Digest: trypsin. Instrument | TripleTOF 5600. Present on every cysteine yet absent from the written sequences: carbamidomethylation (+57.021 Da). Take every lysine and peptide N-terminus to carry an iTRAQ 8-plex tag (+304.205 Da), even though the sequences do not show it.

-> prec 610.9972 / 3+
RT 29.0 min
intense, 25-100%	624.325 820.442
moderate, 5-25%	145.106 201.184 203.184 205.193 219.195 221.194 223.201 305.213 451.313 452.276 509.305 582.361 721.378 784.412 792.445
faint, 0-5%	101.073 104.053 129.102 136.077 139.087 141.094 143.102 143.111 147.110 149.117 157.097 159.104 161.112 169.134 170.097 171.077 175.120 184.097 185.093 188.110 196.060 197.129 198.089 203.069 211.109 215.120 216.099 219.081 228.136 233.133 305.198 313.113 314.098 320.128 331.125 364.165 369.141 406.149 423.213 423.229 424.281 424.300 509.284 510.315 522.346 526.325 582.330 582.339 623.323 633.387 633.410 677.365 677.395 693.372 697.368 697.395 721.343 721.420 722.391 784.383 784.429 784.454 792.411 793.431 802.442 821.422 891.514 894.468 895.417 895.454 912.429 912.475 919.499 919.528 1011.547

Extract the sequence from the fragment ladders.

Since the precursor at m/z 610.9972 has charge 3+, its neutral mass is 1829.970 Da.

y series | from C-terminus | start H2O + H+ (19.018):
y1 451.313: +432.295 = K(+304.21)
y2 582.361: +131.048 = M
y3 697.395: +115.034 = D
y4 784.412: +87.017 = S
y5 912.475: +128.063 = Q
y6 1011.547: +99.072 = V
MH+ minus the last y ion: 819.43 = a gap, not read here

b series (read from the N-terminus; start 1.007, a proton):
b1 452.276: +451.269 = F with the terminal +304.21
b2 509.305: +57.029 = G
b3 624.325: +115.020 = D
b4 721.378: +97.053 = P
b5 820.442: +99.064 = V
b6 919.528: +99.086 = V

The peptide that matches is FGDPVVQSDMK, with a calculated mass of 1829.981 Da.

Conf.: 99%
Annotated peaks:
624.325: b3
820.442: b5
721.378: b4
451.313: y1
452.276: b1
582.361: y2
509.305: b2
784.412: y4
305.213: intact tag
169.134: internal PV-CO
912.475: y5
697.395: y3
919.528: b6
424.281: a1
313.113: internal QSD-H2O
895.454: y5-NH3
197.129: internal PV
894.468: y5-H2O
1011.547: y6
331.125: internal QSD
216.099: internal QS
104.053: M immonium
802.442: b5-H2O